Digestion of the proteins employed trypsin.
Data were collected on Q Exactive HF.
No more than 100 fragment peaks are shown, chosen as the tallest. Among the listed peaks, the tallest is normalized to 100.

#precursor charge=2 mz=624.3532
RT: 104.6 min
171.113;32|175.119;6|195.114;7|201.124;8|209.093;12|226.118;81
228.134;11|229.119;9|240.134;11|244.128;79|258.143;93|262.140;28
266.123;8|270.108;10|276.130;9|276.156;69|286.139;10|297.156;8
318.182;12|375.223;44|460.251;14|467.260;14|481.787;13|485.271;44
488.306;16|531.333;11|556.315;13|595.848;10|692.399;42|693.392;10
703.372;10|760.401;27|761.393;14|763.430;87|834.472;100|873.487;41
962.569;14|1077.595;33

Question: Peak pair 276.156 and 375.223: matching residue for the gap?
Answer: Peak-to-peak difference 99.067; matches valine (V), residue mass 99.068.

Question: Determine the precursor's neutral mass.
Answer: From (m/z − 1.00728) × 2 we get 1246.692 Da.

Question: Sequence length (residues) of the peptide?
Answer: 12 residues in total.

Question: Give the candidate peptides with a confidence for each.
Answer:
#1 GIDKAAGFLVEK, 99%

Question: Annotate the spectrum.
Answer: 276.16 -> y2; 375.22 -> y3; 488.31 -> y4; 692.40 -> y6; 763.43 -> y7; 834.47 -> y8; 962.57 -> y9; 481.79 -> y9(2+); 1077.60 -> y10; 595.85 -> y11(2+); 171.11 -> b2; 286.14 -> b3; 485.27 -> b5; 556.32 -> b6; 760.40 -> b8; 873.49 -> b9; 467.26 -> b5-H2O; 258.14 -> a3; 201.12 -> ID-CO internal; 229.12 -> ID internal; 244.13 -> DK internal; 318.18 -> GFL internal

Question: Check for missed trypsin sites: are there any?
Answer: Missed cleavages: 1; C-terminal to K4.

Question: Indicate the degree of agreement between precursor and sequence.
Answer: Error -0.2 ppm vs. calculated m/z 624.3533.

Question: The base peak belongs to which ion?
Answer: Peak at m/z 834.472, assigned y8: the last 8 residues (AAGFLVEK), charge 1+.

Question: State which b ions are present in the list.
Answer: b2, b3, b5, b6, b8 and b9.